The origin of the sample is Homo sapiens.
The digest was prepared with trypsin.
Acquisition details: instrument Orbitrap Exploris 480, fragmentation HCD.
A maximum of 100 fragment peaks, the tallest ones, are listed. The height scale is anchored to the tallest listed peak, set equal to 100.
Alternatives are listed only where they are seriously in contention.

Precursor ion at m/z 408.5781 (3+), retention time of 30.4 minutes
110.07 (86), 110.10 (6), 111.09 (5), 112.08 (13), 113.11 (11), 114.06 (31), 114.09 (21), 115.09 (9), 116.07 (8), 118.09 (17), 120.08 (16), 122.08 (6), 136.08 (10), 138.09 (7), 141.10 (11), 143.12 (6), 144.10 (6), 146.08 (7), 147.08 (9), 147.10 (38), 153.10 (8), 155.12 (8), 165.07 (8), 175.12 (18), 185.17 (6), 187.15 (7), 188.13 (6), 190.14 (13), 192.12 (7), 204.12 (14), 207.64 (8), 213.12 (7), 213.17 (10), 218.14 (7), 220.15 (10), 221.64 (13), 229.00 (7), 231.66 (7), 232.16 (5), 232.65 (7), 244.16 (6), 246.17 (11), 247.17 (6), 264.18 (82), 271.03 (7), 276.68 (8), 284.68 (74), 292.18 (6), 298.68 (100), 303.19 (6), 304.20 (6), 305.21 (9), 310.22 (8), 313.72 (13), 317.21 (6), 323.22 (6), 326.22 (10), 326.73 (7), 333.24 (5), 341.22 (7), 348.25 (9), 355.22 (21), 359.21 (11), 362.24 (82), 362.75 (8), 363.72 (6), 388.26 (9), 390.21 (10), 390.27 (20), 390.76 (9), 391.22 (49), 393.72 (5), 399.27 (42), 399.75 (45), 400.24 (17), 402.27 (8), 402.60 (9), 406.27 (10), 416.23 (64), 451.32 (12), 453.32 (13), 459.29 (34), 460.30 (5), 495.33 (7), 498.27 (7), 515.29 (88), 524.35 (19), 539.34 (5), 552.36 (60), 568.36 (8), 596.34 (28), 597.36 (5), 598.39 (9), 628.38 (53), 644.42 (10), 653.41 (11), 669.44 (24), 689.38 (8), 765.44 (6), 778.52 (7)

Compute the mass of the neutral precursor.
By the relation M = (m/z − 1.00728) × 3, M is 1222.712 Da.

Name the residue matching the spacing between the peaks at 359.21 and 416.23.
Gap of 57.02 observed, consistent with residue mass 57.02 for glycine (G).

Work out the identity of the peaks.
y1 +R = 175.12; y3 +PS = 359.21; y4 +G = 416.23; y5 +V = 515.29; y6 +L = 628.38; y7 +H = 765.44; b1 +[TMTpro]-G = 362.24; b2 +P = 459.29; b3 +H = 596.34; b3 2+ = 298.68; b4 2+ +L = 355.22; y5-NH3 = 498.27; a3 = 568.36; imm. H = 110.07; cleaved tag = 305.21; b2 M+1 = 460.30

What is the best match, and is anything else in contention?
[TMTpro]-GPHLVGPSR
Match probability: 0.99
Not ruled out: none close

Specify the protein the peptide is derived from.
Ryanodine receptor 1 (RYR1, P21817), residues 835 to 843.

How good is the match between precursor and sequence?
theoretical_mz=408.5775; error=+1.4 ppm.

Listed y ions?
y1, y3, y4, y5, y6 and y7.